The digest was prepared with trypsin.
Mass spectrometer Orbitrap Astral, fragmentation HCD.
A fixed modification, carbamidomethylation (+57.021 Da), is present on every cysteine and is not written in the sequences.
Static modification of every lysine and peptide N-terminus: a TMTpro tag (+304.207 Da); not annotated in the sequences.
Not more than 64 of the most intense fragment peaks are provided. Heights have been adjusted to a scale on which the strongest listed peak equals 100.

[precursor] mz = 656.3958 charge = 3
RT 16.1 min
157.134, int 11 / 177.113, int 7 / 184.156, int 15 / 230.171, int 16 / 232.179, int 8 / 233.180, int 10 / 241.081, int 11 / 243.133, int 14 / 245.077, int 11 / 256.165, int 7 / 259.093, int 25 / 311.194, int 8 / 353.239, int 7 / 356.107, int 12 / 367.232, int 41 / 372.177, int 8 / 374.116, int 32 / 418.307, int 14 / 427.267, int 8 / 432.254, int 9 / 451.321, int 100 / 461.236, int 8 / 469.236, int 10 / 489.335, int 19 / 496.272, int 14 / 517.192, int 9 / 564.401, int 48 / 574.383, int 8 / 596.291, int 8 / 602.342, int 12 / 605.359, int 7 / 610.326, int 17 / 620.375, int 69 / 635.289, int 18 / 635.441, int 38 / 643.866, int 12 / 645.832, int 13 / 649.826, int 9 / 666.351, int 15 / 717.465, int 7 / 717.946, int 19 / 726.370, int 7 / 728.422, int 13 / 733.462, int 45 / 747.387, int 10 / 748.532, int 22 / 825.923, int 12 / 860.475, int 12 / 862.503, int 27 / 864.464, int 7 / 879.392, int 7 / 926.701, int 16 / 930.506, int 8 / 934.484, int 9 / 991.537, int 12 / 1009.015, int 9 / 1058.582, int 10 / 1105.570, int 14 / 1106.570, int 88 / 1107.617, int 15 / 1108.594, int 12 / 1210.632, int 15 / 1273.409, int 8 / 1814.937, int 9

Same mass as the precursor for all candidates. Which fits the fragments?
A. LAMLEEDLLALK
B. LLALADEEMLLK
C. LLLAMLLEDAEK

Selected: A, LAMLEEDLLALK. How many b and y ions match? 10 for A, 3 for B and 2 for C.

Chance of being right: 99%
Fragment assignments: int. EE-18 at 241.08; int. LE at 243.13; int. ED at 245.08; int. EE at 259.09; int. EED-18 at 356.11; int. LEE at 372.18; int. EED at 374.12; y1 at 451.32; b2 at 489.34; y2 at 564.40; b3 at 620.38; y3 at 635.44; b4 at 733.46; y4 at 748.53; b5 at 862.50; b6 at 991.54; b7 at 1106.57